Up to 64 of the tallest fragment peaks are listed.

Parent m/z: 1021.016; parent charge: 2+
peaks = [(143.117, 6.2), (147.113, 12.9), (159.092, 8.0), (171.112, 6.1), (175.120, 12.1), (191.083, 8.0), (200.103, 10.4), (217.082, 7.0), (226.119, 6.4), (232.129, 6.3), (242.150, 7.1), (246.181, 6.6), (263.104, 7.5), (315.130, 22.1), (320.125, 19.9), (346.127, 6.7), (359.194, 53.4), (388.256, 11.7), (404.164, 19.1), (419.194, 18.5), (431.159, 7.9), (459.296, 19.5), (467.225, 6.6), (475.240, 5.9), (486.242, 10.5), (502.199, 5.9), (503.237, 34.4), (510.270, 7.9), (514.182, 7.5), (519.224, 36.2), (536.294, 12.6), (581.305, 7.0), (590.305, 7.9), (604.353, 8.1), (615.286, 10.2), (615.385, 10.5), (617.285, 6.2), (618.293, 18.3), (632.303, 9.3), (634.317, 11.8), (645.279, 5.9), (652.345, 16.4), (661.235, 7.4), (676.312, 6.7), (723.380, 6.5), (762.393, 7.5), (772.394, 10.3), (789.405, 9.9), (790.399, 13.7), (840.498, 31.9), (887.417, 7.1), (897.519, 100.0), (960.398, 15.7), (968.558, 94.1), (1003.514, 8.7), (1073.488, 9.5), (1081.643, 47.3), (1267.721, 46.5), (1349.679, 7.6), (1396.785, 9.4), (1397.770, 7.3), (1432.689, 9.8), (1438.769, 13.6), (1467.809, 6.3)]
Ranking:
1. LSEEDAEWLAGPQGVAAAVK (prob. 0.99)
Molecular formula: C90H141N23O31
Calculated mass: 2040.0164 Da
Matched intensity: 48%
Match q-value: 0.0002
Source protein: 2-dehydro-3-deoxygluconokinase (kdgK4, A0ABY3ZB61)
Species: Streptomyces rimosus
Residues the ladder does not order: L1-D5, P12-Q13, G14-V15
Fragment annotation: 897.52 = y10 | 968.56 = y11 | 1081.64 = y12 | 1267.72 = y13 | 840.50 = y9 | 459.30 = y5 | 960.40 = b8 | 147.11 = y1 | 388.26 = y4 | 615.39 = y7 | 1073.49 = b9 | 159.09 = immonium W | 242.15 = internal LAG | 217.08 = internal SE | 346.13 = internal SEE | 246.18 = y2 | 226.12 = internal PQ | 1467.81 = y15 | 617.29 = a6 | 143.12 = internal VA-CO | 171.11 = internal VA | 645.28 = b6 | 502.20 = internal DAEW

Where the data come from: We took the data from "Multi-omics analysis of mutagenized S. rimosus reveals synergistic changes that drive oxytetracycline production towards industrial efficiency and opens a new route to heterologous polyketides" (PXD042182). The sample was sourced from Streptomyces rimosus subsp. rimosus. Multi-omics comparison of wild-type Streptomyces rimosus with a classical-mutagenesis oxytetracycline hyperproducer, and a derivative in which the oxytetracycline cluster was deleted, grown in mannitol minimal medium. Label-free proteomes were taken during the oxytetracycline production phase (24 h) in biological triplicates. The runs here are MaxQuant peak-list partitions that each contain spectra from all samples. The sample: material: cells. The protease used was trypsin. The experiment used Q Exactive HF as its mass spectrometer. Fragment m/z values are singly charged equivalents where a charge could be assigned, and as recorded otherwise.